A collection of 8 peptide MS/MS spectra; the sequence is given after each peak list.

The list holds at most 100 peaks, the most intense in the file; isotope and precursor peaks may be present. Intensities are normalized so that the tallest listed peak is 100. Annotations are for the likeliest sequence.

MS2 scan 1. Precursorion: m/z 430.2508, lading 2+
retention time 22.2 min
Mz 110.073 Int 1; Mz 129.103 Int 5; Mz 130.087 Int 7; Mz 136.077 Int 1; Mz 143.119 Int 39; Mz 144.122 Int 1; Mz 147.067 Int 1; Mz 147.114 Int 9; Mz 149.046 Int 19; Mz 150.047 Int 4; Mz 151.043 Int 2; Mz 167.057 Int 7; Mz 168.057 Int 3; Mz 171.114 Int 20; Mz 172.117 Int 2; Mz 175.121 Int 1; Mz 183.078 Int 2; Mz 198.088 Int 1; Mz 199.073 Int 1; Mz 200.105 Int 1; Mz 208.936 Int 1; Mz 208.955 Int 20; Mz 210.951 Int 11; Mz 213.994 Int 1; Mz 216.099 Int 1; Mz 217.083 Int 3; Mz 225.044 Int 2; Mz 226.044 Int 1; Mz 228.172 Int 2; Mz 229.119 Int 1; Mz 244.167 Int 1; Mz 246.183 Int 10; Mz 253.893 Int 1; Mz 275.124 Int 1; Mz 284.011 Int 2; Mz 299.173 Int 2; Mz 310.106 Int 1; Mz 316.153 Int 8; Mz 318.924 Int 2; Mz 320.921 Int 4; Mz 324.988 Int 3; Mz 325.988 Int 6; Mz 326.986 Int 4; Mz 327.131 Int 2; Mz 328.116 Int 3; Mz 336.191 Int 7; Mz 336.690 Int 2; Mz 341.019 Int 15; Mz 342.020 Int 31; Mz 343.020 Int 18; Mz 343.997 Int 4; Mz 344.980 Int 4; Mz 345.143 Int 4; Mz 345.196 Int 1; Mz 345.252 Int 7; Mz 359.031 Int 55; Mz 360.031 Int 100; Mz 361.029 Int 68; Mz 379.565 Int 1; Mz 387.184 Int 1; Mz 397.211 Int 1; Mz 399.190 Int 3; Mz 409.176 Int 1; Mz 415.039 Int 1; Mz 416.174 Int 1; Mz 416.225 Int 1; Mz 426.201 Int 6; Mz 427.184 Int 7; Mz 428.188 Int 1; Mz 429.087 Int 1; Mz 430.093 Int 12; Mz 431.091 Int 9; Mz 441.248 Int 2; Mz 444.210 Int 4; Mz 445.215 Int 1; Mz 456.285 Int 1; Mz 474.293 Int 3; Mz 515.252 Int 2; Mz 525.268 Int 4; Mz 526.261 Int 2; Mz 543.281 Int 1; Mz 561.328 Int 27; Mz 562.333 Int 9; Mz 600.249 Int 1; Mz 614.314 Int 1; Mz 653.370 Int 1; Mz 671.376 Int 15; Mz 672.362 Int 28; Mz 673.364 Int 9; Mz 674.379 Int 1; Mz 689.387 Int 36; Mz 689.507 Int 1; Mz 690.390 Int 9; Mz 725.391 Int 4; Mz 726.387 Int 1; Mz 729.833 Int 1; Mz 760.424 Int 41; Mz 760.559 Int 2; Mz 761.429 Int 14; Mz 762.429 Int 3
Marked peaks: 760.42 y_7, 143.12 a_2, 689.39 y_6, 672.36 y_6-17, 561.33 y_5, 171.11 b_2, 671.38 y_6-18, 761.43 y_7 M+1, 246.18 y_2, 147.11 y_1, 562.33 y_5 M+1, 690.39 y_6 M+1, 673.36 y_6-17 M+1, 316.15 internal SEV, 345.25 y_3, 336.19 y_6-18^2, 130.09 y_1-17, 129.10 y_1-18, 444.21 internal QSEV, 345.14 internal QSE, 762.43 y_7 M+2, 474.29 y_4, 299.17 b_3, 515.25 b_5, 172.12 b_2 M+1, 336.69 y_6-18^2 M+1, 327.13 internal QSE-18, 228.17 y_2-18, 144.12 a_2 M+1, 456.29 y_4-18, 614.31 b_6, 345.20 y_6^2, 445.22 internal QSEV M+1
Proposed peptides:
1. VAQSEVVK - 0.99
Formula: C37H66N10O13
Explained intensity: 41%
Protein: CD164 sialomucin-like 2 protein (CD164L2, Q6UWJ8)
Position in protein: 89-96
Observed mass: 858.487 Da

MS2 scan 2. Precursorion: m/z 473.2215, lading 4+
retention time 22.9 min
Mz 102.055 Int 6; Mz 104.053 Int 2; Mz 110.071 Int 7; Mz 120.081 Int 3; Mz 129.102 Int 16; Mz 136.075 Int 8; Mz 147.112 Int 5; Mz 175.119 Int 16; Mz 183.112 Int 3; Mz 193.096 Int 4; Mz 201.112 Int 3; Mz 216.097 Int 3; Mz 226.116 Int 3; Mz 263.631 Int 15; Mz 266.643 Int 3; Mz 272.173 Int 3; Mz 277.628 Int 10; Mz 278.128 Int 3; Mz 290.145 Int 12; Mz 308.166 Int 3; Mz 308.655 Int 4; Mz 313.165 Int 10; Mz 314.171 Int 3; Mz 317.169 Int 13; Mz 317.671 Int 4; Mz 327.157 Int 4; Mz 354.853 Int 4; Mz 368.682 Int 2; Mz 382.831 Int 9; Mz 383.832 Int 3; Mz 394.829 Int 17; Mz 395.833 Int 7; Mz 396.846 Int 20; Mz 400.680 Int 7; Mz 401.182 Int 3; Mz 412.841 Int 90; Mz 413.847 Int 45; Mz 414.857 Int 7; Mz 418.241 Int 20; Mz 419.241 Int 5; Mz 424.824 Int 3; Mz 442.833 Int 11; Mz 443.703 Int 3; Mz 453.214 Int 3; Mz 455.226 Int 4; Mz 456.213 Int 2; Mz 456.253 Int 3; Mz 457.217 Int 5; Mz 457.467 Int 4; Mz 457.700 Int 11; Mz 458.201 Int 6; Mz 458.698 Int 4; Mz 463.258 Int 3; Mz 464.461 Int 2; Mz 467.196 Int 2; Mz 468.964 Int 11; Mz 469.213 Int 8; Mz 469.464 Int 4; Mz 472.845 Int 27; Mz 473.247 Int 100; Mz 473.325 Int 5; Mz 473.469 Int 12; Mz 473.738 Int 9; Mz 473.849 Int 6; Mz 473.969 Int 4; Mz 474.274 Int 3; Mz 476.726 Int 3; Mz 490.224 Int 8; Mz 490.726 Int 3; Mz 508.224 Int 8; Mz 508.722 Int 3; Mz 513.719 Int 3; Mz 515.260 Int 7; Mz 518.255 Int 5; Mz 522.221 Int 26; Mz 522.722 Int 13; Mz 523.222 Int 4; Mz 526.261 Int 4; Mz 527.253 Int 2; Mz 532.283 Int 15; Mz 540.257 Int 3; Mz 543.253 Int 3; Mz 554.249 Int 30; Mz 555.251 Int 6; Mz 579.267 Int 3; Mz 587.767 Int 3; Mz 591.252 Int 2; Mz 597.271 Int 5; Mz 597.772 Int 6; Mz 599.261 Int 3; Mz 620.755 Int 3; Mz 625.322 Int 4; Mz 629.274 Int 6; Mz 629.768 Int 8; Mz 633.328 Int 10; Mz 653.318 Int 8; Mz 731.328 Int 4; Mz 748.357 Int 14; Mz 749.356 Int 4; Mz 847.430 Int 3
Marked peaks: 554.25 b_4, 522.22 b_8^2, 418.24 y_3, 175.12 y_1, 532.28 y_4, 748.36 y_6, 317.17 y_5^2, 522.72 b_8^2 M+1, 290.15 y_2, 468.96 precursor-17^4, 457.70 b_7^2, 277.63 b_4^2, 633.33 y_5, 653.32 b_5, 469.21 precursor-17^4 M+1, 515.26 y_4-17, 400.68 b_6^2, 110.07 H immonium, 102.06 E immonium, 629.27 b_10^2, 458.20 b_7^2 M+1, 555.25 b_4 M+1, 457.22 precursor-64^4, 419.24 y_3 M+1, 625.32 a_5, 523.22 b_8^2 M+2, 469.46 precursor-17^4 M+2, 457.47 precursor-64^4 M+1, 317.67 y_5^2 M+1, 308.66 y_5-17^2, 749.36 y_6 M+1, 731.33 y_6-17, 847.43 y_7, 278.13 b_4^2 M+1, 308.17 y_5-18^2, 401.18 b_6^2 M+1, 620.76 b_10-17^2, 201.11 y_3-17^2, 266.64 y_4^2, 104.05 M immonium
Proposed peptides:
1. MREHVM[Oxidation]NEVDTNKDR - 0.90
Formula: C74H124N26O28S2
Explained intensity: 37%
Observed mass: 1888.857 Da

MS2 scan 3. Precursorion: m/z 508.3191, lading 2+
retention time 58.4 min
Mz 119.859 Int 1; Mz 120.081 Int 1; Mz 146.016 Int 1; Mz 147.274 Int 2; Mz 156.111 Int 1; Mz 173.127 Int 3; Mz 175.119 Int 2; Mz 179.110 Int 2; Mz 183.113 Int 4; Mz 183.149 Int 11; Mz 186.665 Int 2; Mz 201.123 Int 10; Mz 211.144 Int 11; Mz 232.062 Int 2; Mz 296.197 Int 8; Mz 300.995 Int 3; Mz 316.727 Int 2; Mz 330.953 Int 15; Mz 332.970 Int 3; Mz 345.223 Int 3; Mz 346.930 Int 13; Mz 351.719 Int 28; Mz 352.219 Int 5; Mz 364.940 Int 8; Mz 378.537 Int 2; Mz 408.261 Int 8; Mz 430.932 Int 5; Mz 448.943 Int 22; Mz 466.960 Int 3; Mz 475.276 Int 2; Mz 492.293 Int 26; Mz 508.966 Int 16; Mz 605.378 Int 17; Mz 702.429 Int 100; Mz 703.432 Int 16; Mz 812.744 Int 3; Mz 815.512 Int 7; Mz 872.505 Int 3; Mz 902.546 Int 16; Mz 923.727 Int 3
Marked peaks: 702.43 y_6, 351.72 y_6^2, 492.29 y_4, 605.38 y_5, 703.43 y_6 M+1, 902.55 y_8, 211.14 internal LP, 183.15 internal LP-28, 201.12 b_2, 408.26 y_7^2, 296.20 b_3-18, 815.51 y_7, 352.22 y_6^2 M+1, 183.11 b_2-18, 173.13 a_2, 345.22 y_3, 175.12 y_1, 120.08 F immonium
Proposed peptides:
1. LSLPLFLGR - 0.99
Formula: C49H82N12O11
Explained intensity: 71%
Protein: Exocyst complex component 3-like protein 2 (EXOC3L2, Q2M3D2)
Position in protein: 765-773
Observed mass: 1014.624 Da

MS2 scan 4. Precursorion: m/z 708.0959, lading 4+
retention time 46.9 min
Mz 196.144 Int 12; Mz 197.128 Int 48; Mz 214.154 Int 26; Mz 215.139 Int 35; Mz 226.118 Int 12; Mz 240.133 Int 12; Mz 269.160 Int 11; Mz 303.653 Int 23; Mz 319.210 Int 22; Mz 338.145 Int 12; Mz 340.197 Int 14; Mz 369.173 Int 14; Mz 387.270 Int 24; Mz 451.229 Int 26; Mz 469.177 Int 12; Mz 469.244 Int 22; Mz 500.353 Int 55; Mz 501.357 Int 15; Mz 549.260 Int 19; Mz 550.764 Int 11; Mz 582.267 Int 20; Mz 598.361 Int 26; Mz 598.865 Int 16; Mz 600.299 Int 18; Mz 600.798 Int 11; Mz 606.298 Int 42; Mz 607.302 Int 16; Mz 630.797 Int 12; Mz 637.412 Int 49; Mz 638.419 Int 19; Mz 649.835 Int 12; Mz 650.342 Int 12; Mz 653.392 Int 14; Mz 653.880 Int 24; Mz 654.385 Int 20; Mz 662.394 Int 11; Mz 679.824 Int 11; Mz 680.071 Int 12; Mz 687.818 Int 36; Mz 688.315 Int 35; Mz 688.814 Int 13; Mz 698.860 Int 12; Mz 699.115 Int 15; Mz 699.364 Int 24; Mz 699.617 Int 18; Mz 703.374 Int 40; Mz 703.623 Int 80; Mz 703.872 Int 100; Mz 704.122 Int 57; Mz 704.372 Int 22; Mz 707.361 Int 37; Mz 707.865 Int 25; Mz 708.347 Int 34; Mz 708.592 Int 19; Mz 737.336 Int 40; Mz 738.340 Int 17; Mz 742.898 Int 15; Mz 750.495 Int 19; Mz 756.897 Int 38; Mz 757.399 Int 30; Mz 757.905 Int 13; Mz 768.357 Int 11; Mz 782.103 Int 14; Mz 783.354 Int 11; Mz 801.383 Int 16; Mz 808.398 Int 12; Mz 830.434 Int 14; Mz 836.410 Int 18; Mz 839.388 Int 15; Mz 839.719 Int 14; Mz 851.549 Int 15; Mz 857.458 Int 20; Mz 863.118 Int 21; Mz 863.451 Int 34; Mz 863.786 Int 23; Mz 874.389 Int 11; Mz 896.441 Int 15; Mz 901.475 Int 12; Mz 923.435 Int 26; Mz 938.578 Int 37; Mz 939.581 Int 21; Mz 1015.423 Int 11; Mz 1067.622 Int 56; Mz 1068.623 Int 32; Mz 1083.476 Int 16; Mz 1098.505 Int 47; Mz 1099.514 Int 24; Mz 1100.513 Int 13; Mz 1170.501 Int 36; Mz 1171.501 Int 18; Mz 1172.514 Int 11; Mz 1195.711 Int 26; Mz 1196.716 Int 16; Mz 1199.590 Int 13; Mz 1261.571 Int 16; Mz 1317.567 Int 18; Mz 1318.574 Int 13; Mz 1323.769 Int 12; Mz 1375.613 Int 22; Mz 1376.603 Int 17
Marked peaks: 197.13 b_2-18, 606.30 y_5, 737.34 y_6, 756.90 b_13^2, 1170.50 y_10, 215.14 b_2, 757.40 b_13^2 M+1, 923.44 y_8, 451.23 y_4-18, 303.65 y_5^2, 469.24 y_4, 1317.57 y_11, 836.41 y_7, 1171.50 y_10 M+1, 738.34 y_6 M+1, 607.30 y_5 M+1, 1083.48 y_9, 839.39 y_21^3, 369.17 y_6^2, 839.72 y_21^3 M+1, 830.43 b_14^2, 340.20 y_3, 757.91 b_13^2 M+2, 1318.57 y_11 M+1, 698.86 b_12-17^2, 338.15 internal HEA, 226.12 y_4-18^2, 680.07 y_23^4 M+1, 269.16 y_2, 1172.51 y_10 M+2, 679.82 y_23^4
Proposed peptides:
1. LTVDKSRWQQGNVFSC[Carbamidomethyl]SVMHEALH - 0.99
Formula: C122H189N37O37S2
Explained intensity: 28%
Observed mass: 2828.354 Da

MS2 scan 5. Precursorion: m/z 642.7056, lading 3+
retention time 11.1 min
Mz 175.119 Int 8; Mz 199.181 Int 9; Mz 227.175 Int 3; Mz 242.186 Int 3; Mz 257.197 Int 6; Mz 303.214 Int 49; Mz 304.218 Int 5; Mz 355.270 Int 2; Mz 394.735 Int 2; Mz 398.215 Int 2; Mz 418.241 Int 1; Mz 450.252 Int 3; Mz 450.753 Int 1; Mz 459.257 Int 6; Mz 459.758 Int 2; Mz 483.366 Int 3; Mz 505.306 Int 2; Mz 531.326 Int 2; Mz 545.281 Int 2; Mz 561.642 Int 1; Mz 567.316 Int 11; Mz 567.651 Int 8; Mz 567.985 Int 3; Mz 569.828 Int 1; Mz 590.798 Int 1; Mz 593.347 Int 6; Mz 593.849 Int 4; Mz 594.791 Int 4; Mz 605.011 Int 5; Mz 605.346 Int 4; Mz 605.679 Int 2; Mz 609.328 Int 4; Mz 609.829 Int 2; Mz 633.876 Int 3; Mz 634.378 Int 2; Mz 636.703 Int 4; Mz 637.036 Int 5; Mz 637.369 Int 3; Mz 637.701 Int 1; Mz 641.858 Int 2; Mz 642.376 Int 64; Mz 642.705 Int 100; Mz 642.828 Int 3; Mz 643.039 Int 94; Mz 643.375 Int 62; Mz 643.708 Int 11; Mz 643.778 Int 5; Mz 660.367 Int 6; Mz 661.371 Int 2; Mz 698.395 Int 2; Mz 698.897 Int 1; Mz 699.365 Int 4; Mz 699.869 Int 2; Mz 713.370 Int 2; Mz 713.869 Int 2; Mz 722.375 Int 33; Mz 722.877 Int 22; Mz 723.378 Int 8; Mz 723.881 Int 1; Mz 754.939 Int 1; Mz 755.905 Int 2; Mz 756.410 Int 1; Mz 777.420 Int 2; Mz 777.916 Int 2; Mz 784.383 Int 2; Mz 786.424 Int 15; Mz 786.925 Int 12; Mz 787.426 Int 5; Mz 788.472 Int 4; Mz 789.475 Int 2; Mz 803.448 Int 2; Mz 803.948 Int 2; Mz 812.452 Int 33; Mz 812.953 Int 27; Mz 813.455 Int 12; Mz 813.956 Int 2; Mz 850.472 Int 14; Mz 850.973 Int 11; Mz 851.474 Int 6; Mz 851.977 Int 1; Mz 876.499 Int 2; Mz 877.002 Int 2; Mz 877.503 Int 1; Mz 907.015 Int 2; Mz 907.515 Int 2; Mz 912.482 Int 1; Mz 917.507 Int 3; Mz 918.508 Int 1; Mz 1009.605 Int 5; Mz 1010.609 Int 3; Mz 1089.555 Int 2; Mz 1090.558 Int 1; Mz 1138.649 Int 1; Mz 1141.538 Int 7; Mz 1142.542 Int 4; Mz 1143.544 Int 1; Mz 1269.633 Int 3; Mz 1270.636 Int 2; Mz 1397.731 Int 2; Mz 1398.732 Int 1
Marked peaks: 642.71 precursor^3, 643.04 precursor^3 M+1, 643.38 precursor^3 M+2, 303.21 y_2, 812.45 b_14^2, 722.38 y_12^2, 812.95 b_14^2 M+1, 722.88 y_12^2 M+1, 786.42 y_13^2, 850.47 y_14^2, 786.93 y_13^2 M+1, 813.46 b_14^2 M+2, 643.71 precursor^3 M+3, 850.97 y_14^2 M+1, 567.32 y_14^3, 199.18 a_2, 723.38 y_12^2 M+2, 175.12 y_1, 567.65 y_14^3 M+1, 459.26 y_7^2, 660.37 y_5, 257.20 internal KK, 851.47 y_14^2 M+2, 304.22 y_2 M+1, 637.04 precursor-18^3 M+1, 1009.61 b_9, 787.43 y_13^2 M+2, 605.01 y_15^3, 636.70 precursor-18^3, 609.33 y_10^2, 605.35 y_15^3 M+1, 637.37 precursor-18^3 M+2, 483.37 b_4, 450.25 y_7-18^2, 567.99 y_14^3 M+2, 633.88 b_11^2, 242.19 b_4^2, 227.18 b_2, 917.51 y_7, 1010.61 b_9 M+1, 877.00 b_15^2 M+1, 876.50 b_15^2, 531.33 y_4, 1089.56 y_9, 459.76 y_7^2 M+1, 803.45 b_14-18^2, 813.96 b_14^2 M+3, 609.83 y_10^2 M+1, 605.68 y_15^3 M+2, 505.31 b_9^2, 803.95 b_14-18^2 M+1, 545.28 y_9^2, 777.92 y_13-17^2, 698.40 b_12^2, 907.52 y_15^2 M+1, 661.37 y_5 M+1, 713.87 y_12-17^2, 907.02 y_15^2, 777.42 y_13-18^2, 394.74 y_6^2, 634.38 b_11^2 M+1, 713.37 y_12-18^2, 355.27 b_3, 450.75 y_7-18^2 M+1, 637.70 precursor-18^3 M+3, 877.50 b_15^2 M+2, 723.88 y_12^2 M+3, 569.83 b_10^2, 698.90 b_12^2 M+1, 754.94 b_13^2, 851.98 y_14^2 M+3, 1090.56 y_9 M+1, 1138.65 b_10, 918.51 y_7 M+1, 418.24 y_3
Proposed peptides:
1. LLKKPEKGDEKELDKR - 0.99
Formula: C84H148N24O27
Explained intensity: 84%
Protein: Regulator of nonsense transcripts 3B (UPF3B, Q9BZI7)
Position in protein: 283-298
Observed mass: 1925.095 Da

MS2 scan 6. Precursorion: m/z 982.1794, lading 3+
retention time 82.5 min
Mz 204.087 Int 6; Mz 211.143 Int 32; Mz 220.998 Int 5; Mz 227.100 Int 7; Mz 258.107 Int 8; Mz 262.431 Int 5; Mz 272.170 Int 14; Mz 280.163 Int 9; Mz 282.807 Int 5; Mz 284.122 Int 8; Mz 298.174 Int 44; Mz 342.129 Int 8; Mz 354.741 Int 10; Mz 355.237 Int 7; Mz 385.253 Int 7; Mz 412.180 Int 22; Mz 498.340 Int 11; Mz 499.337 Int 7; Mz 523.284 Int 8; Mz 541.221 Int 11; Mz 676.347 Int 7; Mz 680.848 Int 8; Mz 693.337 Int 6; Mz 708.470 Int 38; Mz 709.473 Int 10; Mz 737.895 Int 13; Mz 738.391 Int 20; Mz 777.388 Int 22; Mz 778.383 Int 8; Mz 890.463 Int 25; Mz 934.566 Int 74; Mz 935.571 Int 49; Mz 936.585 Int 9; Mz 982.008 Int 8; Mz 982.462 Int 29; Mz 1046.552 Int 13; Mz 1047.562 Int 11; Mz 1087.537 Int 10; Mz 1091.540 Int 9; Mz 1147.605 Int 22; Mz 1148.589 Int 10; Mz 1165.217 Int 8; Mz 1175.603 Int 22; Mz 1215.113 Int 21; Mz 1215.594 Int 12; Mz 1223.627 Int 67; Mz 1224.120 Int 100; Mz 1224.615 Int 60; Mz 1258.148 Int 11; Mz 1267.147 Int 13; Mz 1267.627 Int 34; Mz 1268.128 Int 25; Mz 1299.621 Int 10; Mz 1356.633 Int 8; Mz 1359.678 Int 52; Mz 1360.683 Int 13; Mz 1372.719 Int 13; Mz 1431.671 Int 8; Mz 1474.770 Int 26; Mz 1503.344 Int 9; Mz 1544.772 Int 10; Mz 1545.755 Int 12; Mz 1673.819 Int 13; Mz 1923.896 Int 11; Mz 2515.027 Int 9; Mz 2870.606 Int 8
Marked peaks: 1224.12 y_22^2 M+1, 1223.63 y_22^2, 1224.62 y_22^2 M+2, 1359.68 y_12, 298.17 b_3, 890.46 y_7, 1175.60 b_23-17^2, 1147.61 y_10, 412.18 internal EANP, 777.39 y_6, 1215.11 y_22-17^2, 1046.55 y_9, 1267.15 y_23^2, 1360.68 y_12 M+1, 1673.82 y_15, 1047.56 y_9 M+1, 1258.15 y_23-18^2, 1544.77 y_14, 280.16 b_3-18, 523.28 internal PPTNL, 676.35 y_5
Proposed peptides:
1. VTPLSPPTNLHLEANPDTGVLTVSWER as its M+1 isotope - 0.90
Formula: C131H207N35O42
Explained intensity: 47%
Protein: Fibronectin (FN1, P02751)
Position in protein: 1171-1197
Observed mass: 2943.516 Da (M+1 peak)

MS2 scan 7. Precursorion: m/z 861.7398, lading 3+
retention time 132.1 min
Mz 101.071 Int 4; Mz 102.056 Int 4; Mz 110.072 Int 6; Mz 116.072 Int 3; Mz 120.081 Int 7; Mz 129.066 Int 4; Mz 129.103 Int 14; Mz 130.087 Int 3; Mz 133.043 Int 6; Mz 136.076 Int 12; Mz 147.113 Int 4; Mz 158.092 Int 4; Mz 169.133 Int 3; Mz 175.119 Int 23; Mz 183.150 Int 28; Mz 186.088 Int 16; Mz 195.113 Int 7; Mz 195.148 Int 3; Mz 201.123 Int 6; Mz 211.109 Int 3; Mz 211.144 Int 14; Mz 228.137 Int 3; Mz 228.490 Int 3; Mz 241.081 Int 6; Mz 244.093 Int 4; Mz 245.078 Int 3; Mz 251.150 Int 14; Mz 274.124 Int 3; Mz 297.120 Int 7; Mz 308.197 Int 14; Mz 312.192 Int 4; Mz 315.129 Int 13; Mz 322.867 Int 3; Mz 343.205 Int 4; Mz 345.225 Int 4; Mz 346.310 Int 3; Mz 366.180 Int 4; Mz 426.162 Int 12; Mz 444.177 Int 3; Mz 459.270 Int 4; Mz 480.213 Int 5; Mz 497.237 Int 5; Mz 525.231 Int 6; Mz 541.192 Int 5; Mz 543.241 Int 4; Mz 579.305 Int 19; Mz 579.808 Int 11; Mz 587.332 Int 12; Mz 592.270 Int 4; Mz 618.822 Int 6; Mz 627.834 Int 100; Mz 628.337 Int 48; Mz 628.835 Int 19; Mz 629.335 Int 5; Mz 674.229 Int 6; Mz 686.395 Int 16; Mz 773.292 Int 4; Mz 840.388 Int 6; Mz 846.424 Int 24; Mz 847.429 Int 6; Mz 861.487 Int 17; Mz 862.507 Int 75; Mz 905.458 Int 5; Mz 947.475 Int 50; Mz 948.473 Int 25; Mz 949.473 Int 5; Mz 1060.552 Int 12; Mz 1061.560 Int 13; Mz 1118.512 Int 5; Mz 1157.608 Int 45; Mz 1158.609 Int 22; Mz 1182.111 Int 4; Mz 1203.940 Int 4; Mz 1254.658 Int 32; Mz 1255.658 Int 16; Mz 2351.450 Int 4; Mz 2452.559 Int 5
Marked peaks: 627.83 y_11^2, 947.48 y_8, 628.34 y_11^2 M+1, 1157.61 y_10, 1254.66 y_11, 183.15 internal IP-28, 948.47 y_8 M+1, 846.42 y_7, 175.12 y_1, 1158.61 y_10 M+1, 628.84 y_11^2 M+2, 579.31 y_10^2, 186.09 internal GQ, 686.40 y_6, 1255.66 y_11 M+1, 308.20 internal IPP, 211.14 internal IP, 315.13 internal EGQ, 1061.56 y_9 M+1, 426.16 b_4-18, 587.33 y_5, 1060.55 y_9, 579.81 y_10^2 M+1, 297.12 internal EGQ-18, 195.11 internal PP, 241.08 b_2-18, 133.04 C(cam) immonium, 847.43 y_7 M+1, 618.82 y_11-18^2, 525.23 b_5-18, 629.34 y_11^2 M+3, 949.47 y_8 M+2, 102.06 a_1, 345.23 y_3, 543.24 b_5, 459.27 y_4, 244.09 internal QD, 312.19 internal PIT, 158.09 y_1-17, 101.07 Q immonium, 444.18 b_4, 245.08 internal DE
Proposed peptides:
1. EEGQVEGQDEDIPPITC[Carbamidomethyl]VQNGLR - 0.99
Formula: C106H171N31O42S
Explained intensity: 72%
Protein: Collagen alpha-1(I) chain (COL1A1, P02452)
Position in protein: 24-46
Observed mass: 2582.198 Da

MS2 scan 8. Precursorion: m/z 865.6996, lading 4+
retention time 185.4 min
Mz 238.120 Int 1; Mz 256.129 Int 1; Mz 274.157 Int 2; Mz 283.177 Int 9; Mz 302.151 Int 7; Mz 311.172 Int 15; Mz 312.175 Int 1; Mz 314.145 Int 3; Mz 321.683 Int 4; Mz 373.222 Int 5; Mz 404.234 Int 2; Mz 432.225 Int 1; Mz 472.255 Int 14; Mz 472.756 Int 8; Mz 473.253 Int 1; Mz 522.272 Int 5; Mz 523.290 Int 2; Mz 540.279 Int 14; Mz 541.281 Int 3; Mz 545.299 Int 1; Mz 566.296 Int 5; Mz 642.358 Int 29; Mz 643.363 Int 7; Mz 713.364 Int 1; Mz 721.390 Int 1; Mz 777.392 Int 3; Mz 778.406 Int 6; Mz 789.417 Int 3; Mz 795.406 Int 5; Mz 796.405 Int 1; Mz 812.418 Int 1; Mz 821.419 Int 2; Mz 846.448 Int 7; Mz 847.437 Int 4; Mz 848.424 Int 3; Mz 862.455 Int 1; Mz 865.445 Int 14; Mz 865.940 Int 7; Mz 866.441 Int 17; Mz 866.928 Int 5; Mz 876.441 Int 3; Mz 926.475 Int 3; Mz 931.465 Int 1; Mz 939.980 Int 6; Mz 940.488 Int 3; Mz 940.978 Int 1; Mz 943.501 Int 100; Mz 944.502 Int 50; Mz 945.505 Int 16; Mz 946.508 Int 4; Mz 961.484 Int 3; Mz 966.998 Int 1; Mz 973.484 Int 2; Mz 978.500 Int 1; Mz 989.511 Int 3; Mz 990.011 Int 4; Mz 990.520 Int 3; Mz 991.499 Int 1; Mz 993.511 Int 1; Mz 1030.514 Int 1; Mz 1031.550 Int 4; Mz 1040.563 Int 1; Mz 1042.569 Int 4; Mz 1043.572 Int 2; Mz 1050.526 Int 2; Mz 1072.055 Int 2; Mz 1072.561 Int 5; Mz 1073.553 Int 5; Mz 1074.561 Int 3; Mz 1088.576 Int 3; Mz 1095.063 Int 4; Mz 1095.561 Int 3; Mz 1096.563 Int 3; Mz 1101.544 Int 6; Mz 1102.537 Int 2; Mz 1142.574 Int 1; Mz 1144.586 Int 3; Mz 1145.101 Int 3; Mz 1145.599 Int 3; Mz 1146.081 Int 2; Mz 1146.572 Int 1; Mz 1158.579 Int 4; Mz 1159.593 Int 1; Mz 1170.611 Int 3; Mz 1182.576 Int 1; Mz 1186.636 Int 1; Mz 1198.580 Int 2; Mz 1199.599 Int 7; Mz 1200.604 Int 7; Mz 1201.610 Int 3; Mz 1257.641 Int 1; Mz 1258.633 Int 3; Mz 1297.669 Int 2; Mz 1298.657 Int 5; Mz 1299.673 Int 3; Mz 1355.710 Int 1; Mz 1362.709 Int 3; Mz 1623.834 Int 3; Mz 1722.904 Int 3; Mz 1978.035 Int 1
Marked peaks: 943.50 y_9, 944.50 y_9 M+1, 642.36 y_6, 945.51 y_9 M+2, 311.17 internal PGGV, 540.28 b_6, 472.26 y_9^2, 472.76 y_9^2 M+1, 643.36 y_6 M+1, 846.45 y_8, 302.15 internal PGF, 1072.56 b_24-18^2, 522.27 b_6-18, 373.22 y_3, 795.41 b_9, 1298.66 b_28-18^2, 1042.57 y_10, 321.68 y_6^2, 946.51 y_9 M+3, 541.28 b_6 M+1, 789.42 y_7, 314.15 internal GQQ, 926.48 y_9-17, 777.39 b_9-18, 1170.61 y_11, 1072.06 y_21^2, 1050.53 b_12, 1043.57 y_10 M+1, 523.29 internal PTGPLG, 545.30 y_5, 256.13 internal PSA, 238.12 internal PSA-18, 796.41 b_9 M+1, 993.51 b_11, 312.18 internal PGGV M+1, 1355.71 y_13
Proposed peptides:
1. TQPGGVPSAPTGPLGPPGHGQTLGQQVPGFPTAPTR - 0.90
Formula: C153H239N45O47
Explained intensity: 61%
Protein: Large proline-rich protein BAG6 (BAG6, P46379)
Position in protein: 466-501
Observed mass: 3458.769 Da

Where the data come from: Source organism: Homo sapiens. The experiment used HCD for fragmentation.